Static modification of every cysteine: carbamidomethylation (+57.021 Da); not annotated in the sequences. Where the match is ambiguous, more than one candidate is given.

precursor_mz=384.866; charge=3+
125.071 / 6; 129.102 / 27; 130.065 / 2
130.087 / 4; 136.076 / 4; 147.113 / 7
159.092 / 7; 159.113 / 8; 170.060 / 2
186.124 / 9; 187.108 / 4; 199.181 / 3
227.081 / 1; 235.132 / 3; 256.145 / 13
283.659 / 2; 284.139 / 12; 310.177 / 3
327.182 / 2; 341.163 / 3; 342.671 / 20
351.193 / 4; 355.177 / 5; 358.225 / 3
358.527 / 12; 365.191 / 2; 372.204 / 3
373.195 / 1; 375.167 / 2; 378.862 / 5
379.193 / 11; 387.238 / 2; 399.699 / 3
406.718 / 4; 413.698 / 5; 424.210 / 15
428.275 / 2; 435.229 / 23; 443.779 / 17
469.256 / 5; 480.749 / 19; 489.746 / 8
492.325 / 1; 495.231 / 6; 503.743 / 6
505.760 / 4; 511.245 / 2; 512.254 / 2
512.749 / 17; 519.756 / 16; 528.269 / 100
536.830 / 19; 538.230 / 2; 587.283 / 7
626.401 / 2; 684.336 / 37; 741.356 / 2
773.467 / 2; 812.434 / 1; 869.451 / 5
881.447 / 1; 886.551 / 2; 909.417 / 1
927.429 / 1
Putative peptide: PWGKPYNYK
Confidence in the match: near certain
Alternative assignments: -
Mods: none; Intensity explained: 66%; Backbone bonds with an ion: 8 of 8; Observed mass: 1151.576 Da
Ion assignments: 147.113 y1; 310.177 y2; 587.283 y4; 684.336 y5; 342.671 y5(2+); 812.434 y6; 406.718 y6(2+); 869.451 y7; 435.229 y7(2+); 528.269 y8(2+); 284.139 b2; 341.163 b3; 469.256 b4; 235.132 b4(2+); 283.659 b5(2+); 365.191 b6(2+); 503.743 b8(2+); 129.102 y1-18; 130.087 y1-17; 519.756 y8-17(2+); 413.698 b7-17(2+); 495.231 b8-17(2+); 256.145 a2; 378.862 p-18(3+); 379.193 p-17(3+); 186.124 internal GK; 372.204 internal WGK; 375.167 internal PYN; 538.230 internal PYNY; 136.076 immonium Y; 159.092 immonium W

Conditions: The sample: run type: standard. Fragmented using HCD. The peptides are synthetic standards.